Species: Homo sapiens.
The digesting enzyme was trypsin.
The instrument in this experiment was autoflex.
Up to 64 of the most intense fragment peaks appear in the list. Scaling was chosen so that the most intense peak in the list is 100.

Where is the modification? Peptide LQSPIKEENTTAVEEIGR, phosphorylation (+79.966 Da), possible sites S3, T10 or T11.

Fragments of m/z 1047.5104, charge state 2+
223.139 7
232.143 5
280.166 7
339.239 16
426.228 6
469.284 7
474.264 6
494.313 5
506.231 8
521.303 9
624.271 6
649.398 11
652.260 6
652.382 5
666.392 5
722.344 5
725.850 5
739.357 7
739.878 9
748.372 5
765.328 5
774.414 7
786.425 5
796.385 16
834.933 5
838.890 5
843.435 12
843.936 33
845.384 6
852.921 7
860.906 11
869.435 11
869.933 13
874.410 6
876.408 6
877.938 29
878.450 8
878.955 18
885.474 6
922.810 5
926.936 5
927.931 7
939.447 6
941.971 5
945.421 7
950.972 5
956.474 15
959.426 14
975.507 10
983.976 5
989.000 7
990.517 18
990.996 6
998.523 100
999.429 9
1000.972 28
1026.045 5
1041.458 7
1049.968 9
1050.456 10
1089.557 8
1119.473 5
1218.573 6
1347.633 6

The modification must be on S3, not on T10, to fit y15 2+ at 843.435, y9 at 975.507 and y10 at 1089.557. S3, not T11, is consistent with y15 2+ at 843.435, y9 at 975.507 and y10 at 1089.557. The modification lies on S3, hence LQS(ph)PIKEENTTAVEEIGR.

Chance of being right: 0.99
Peaks accounted for: y2 232.143; internal PIK 339.239; y4 474.264; b5-H3PO4 521.303; b6-H3PO4 649.398; y15-NH3 2+ 834.933; y15 2+ 843.435; b7 876.408; y16-H3PO4 2+ 877.938; y16 2+ 926.936; y17-H3PO4 2+ 941.971; y9 975.507; precursor-H3PO4 2+ 998.523; y10 1089.557; y11 1218.573; y12 1347.633